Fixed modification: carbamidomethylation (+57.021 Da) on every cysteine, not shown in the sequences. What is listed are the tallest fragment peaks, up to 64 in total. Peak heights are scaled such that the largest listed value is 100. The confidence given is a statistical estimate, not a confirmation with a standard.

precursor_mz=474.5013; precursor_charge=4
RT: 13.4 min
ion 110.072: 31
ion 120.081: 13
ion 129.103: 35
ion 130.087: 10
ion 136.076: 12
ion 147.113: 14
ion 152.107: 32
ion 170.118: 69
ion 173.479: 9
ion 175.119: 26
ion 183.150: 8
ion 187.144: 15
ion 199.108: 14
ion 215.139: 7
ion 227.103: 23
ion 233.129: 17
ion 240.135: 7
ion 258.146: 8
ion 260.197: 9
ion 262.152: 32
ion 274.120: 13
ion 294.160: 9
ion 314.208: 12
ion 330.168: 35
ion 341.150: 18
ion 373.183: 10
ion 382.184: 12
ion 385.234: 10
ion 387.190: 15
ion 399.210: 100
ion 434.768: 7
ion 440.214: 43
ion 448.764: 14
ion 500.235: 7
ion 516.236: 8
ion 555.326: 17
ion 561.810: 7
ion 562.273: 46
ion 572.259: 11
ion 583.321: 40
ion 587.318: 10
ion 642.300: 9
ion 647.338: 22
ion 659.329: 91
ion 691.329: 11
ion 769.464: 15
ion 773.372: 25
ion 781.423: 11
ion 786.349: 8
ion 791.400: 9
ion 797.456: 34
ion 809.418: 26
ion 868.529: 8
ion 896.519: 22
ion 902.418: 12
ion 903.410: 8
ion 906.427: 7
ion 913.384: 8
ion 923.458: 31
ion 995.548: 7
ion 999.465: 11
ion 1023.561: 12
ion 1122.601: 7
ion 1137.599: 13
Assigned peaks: y1 175.119, y2 262.152, y3 399.210, y4 562.273, y5 659.329, y5++ 330.168, y6 773.372, y6++ 387.190, y7 902.418, y8 999.465, y8++ 500.235, y13++ 791.400, b2 314.208, b7 896.519, b7++ 448.764, b9++ 561.810, y3-NH3 382.184, y5-NH3 642.300, a7 868.529, internal-PE-CO 199.108, internal-PE 227.103, internal-TDR 373.183, internal-K[hydroxyisobutyryl]TDR 587.318, imm. H 110.072, imm. Y 136.076
Suggested sequence: VK[hydroxyisobutyryl]TDRPLPENPYHSR (85%); alternatively other (15%)
Modifications: hydroxyisobutyrylation on K2 | Monoisotopic mass: 1893.9697 Da | Bond coverage: 9 of 14 | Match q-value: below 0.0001 | Protein: NADH dehydrogenase [ubiquinone] 1 alpha subcomplex subunit 8 (Ndufa8, Q9DCJ5) | Location: 131-145 | Species: Mus musculus | Neutral mass: 1893.976 Da | Order not shown by the fragments: V1-K2, T3-L7

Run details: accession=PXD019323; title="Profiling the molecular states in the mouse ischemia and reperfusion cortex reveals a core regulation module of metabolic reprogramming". The sample was obtained from Mus musculus. Cleaved with trypsin. Mass spectrometer Q Exactive Plus, fragmentation HCD.